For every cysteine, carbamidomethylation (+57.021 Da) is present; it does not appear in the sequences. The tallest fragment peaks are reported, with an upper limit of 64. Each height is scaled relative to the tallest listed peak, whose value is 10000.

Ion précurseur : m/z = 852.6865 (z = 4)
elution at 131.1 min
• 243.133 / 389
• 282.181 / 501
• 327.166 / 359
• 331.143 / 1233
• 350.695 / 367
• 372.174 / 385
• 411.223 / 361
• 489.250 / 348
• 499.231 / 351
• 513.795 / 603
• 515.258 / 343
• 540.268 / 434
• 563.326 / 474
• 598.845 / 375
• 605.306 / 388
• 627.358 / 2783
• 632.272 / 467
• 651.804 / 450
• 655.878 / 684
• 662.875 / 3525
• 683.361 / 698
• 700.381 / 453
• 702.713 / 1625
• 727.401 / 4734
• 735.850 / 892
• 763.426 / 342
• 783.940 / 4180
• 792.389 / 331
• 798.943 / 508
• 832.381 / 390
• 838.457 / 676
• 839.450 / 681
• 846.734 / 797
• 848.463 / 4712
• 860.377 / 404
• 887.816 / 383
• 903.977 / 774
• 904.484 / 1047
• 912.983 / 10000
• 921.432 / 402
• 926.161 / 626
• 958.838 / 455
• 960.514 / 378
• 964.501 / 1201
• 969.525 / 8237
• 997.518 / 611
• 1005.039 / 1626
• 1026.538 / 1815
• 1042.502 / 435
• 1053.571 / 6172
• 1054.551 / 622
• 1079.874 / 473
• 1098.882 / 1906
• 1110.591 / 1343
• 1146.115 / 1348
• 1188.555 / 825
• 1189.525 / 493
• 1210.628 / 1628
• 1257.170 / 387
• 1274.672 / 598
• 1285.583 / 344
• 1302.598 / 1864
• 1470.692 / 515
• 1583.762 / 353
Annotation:
700.381  y7
350.695  y7++
513.795  y10++ +LNV
563.326  y11++ +V
598.845  y12++ +A
627.358  y13++ +G
662.875  y14++ +A
727.401  y15++ +E
783.940  y16++ +L
848.463  y17++ +E
912.983  y18++ +E
969.525  y19++ +I
1005.039  y20++ +A
1053.571  y21++ +P
702.713  y21+++
1110.591  y22++ +N
1146.115  y23++ +A
1210.628  y24++ +E
1274.672  y25++ +K
887.816  y26+++ +L
926.161  y27+++ +D
964.501  y28+++ +D
997.518  y29+++ +V
1026.538  y30+++ +S
1079.874  y31+++ +C
1098.882  y32+++ +G
331.143  b3 +LGC
632.272  b6 +SVD
860.377  b8 +DL
1188.555  b11 +KEA
1302.598  b12 +N
651.804  b12++
1470.692  b14 +PA
735.850  b14++
1583.762  b15 +I
792.389  b15++
921.432  b17++ +EE
1042.502  b19++ +LE
683.361  y7-NH3
839.450  y17-H2O++
903.977  y18-H2O++
960.514  y19-H2O++
499.231  b5-H2O
1285.583  b12-NH3
832.381  a8
243.133  internal IE
282.181  internal PAI
372.174  internal IEE
411.223  internal PAIE
540.268  internal PAIEE
904.484  y18-H2O++ iso1
Possible peptides:
  LGCSVDDLKEANPAIEELEAGAVLNVPGGASRR: 99%
Molecular formula: C143H239N43O51S
Monoisotopic mass: 3406.7151 Da
Error: +0.5 ppm
Intensity explained: 92%
Bond coverage: 24 of 32
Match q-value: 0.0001
Precursor neutral mass: 3406.717 Da
Stretches of unproven order: L24-V26, P27-R33

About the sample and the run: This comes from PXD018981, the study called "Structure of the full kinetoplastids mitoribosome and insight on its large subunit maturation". The study's record names Leishmania tarentolae and Trypanosoma cruzi cruzi. Protein digestion was performed with trypsin. Instrument = Q Exactive.